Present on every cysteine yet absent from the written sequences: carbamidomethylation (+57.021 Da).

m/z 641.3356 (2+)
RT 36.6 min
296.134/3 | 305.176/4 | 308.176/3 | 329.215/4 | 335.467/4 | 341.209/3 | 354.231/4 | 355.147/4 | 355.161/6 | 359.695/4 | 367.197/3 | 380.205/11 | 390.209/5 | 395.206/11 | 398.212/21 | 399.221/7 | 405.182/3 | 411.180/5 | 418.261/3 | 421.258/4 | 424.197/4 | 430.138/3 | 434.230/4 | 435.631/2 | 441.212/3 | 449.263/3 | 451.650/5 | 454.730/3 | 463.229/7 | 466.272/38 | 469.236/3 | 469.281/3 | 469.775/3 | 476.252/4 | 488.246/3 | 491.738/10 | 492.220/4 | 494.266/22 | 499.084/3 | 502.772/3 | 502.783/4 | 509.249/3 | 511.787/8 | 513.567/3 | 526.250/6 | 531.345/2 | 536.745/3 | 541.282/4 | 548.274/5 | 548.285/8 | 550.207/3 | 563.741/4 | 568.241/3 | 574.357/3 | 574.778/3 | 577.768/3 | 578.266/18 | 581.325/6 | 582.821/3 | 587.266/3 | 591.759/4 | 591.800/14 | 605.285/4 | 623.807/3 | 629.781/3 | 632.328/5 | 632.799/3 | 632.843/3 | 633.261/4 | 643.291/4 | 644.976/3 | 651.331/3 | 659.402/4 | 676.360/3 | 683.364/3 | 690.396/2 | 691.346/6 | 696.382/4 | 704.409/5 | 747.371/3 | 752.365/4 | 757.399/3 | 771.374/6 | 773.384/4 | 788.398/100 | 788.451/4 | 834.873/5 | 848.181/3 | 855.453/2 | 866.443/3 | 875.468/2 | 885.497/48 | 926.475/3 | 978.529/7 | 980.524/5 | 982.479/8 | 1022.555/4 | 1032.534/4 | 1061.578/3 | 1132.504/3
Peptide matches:
  VSLGHPIGMSGAR	almost certain
Modified residues: none
Chemical formula: C54H92N18O16S
Monoisotopic mass: 1280.6659 Da
Precursor error: -7.2 ppm
Matched intensity: 40%
Cleavages seen: 8 of 12
Precursor neutral mass: 1280.657 Da
Order taken from the database: G8-M9, S10-R13
Explained peaks: 390.209 = y4 | 578.266 = y6 +GM | 691.346 = y7 +I | 788.398 = y8 +P | 463.229 = y9 2+ +H | 982.479 = y10 +G | 491.738 = y10 2+ | 548.285 = y11 2+ +L | 591.800 = y12 2+ +S | 494.266 = b5 | 704.409 = b7 +PI | 771.374 = y8-NH3 | 476.252 = b5-H2O | 466.272 = a5 | 632.328 = p-H2O 2+

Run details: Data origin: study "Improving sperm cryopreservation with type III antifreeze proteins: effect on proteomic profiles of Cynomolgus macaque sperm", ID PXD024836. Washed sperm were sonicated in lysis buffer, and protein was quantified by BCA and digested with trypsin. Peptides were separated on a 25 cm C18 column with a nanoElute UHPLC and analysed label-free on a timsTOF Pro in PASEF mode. Sample conditions: organism: Macaca fascicularis; material: sperm. The protease here was trypsin. The instrument was timsTOF Pro.